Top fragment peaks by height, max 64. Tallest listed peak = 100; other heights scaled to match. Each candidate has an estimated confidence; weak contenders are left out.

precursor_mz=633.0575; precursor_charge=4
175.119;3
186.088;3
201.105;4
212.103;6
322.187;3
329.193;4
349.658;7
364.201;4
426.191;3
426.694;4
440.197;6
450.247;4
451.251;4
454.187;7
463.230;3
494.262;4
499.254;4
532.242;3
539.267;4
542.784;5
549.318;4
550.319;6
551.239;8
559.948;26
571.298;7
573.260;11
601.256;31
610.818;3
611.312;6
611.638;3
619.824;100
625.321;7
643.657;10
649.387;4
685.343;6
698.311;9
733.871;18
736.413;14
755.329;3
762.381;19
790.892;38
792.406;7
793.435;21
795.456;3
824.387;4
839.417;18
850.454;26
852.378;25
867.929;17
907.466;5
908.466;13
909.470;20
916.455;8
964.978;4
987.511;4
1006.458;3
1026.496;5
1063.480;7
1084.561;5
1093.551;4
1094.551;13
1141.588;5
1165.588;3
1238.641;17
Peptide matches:
#1 GMQHFPPGPGGPMPGPHGGPGGPVGPR	very strong
Elemental formula: C112H165N35O29S2
Theoretical neutral mass: 2528.1954 Da
Share of listed intensity explained: 78%
Bond coverage: 18 of 26
Source protein: Serine/threonine-protein phosphatase 1 regulatory subunit 10 (PPP1R10, Q96QC0)
Organism: Homo sapiens
Peak identities:
m/z 175.119: y1 +R
m/z 329.193: y3 +GP
m/z 736.413: y8
m/z 793.435: y9 +G
m/z 850.454: y10 +G
m/z 987.511: y11 +H
m/z 494.262: y11(2+)
m/z 1084.561: y12 +P
m/z 542.784: y12(2+)
m/z 1141.588: y13 +G
m/z 571.298: y13(2+)
m/z 1238.641: y14 +P
m/z 619.824: y14(2+)
m/z 685.343: y15(2+) +M
m/z 733.871: y16(2+) +P
m/z 762.381: y17(2+) +G
m/z 790.892: y18(2+) +G
m/z 839.417: y19(2+) +P
m/z 559.948: y19(3+)
m/z 867.929: y20(2+) +G
m/z 916.455: y21(2+) +P
m/z 611.312: y21(3+)
m/z 964.978: y22(2+) +P
m/z 643.657: y22(3+)
m/z 454.187: b4
m/z 601.256: b5 +F
m/z 698.311: b6 +P
m/z 349.658: b6(2+)
m/z 852.378: b8 +PG
m/z 426.694: b8(2+)
m/z 1006.458: b10 +PG
m/z 1063.480: b11 +G
m/z 532.242: b11(2+)
m/z 426.191: a4
m/z 573.260: a5
m/z 824.387: a8
m/z 212.103: internal GPG
m/z 440.197: internal PGGPM
m/z 463.230: internal PPGPGG

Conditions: organism=Homo sapiens. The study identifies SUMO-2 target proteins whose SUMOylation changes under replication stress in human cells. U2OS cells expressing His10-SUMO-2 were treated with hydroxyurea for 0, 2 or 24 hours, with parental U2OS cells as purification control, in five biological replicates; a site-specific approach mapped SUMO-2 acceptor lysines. Enzyme used for proteolysis: trypsin. Ions fragmented via HCD.